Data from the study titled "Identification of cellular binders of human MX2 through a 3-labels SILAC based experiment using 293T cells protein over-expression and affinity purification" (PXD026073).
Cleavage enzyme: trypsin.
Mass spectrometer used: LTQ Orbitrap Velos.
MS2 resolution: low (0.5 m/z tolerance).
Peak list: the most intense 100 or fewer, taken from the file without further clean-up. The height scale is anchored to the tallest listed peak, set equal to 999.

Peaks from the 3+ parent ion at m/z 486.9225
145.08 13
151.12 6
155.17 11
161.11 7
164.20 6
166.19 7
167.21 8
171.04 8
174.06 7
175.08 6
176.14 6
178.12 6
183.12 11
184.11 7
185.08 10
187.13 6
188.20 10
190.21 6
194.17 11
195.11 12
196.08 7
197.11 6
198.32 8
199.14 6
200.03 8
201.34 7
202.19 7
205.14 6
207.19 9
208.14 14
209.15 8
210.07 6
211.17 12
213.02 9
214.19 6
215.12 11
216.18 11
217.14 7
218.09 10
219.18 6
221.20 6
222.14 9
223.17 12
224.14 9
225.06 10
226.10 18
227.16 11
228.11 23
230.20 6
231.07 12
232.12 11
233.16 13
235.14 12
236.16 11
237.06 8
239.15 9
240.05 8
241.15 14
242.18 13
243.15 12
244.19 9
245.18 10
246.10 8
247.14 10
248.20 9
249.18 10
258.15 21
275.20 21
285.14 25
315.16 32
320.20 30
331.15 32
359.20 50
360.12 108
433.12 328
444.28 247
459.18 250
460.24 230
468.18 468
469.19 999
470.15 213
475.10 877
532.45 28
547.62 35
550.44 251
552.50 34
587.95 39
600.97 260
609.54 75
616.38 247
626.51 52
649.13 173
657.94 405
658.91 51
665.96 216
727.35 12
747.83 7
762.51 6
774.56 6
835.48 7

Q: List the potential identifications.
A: GSNTTSHLHQAVAK[Label:13C(6)15N(2)] [0.99]

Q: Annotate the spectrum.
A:
y6++: 331.15
y10++: 550.44
y11++: 600.97
y12++: 657.94
b4: 360.12
b10++: 532.45
y12-H2O++: 649.13
b5-NH3: 444.28
b9-H2O++: 459.18
y12-H2O+++ or a5: 433.12
b9++ or y13+++: 468.18

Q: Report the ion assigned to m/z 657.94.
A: The signal at m/z 657.94 is annotated y12++: the last 12 residues (NTTSHLHQAVAK), charge 2+.

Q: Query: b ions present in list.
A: b4 and b10.

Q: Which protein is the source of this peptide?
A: Cytochrome b-c1 complex subunit 2, mitochondrial (UQCRC2, P22695), residues 302 to 315.